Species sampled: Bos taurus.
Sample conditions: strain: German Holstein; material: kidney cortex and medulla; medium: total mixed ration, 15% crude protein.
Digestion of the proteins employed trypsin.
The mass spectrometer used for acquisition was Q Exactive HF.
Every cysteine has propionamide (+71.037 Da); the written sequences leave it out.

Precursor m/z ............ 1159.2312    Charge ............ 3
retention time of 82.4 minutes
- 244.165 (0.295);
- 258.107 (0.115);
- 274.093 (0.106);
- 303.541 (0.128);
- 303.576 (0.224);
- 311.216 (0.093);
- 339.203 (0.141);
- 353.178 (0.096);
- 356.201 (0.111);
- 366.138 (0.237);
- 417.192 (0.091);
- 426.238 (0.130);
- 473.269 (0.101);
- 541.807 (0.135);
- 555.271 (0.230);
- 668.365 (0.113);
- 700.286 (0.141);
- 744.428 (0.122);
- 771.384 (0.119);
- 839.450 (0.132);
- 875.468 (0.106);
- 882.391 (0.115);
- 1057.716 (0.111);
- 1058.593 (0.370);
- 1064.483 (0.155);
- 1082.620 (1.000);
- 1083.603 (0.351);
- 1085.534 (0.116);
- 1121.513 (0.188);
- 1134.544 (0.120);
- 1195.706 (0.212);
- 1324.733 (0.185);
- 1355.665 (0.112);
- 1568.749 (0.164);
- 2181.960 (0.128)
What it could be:
- GFSPSVDWDTVDFDSAPSIQELPIQSAITQPK: low
Observed mass: 3474.672 Da
Labelled peaks: 1082.62 y(10), 244.17 y(2), 1195.71 y(11), 1324.73 y(12), 339.20 PIQ internal, 541.81 y(10)++, 744.43 y(7), 668.37 PSIQEL internal, 473.27 y(4)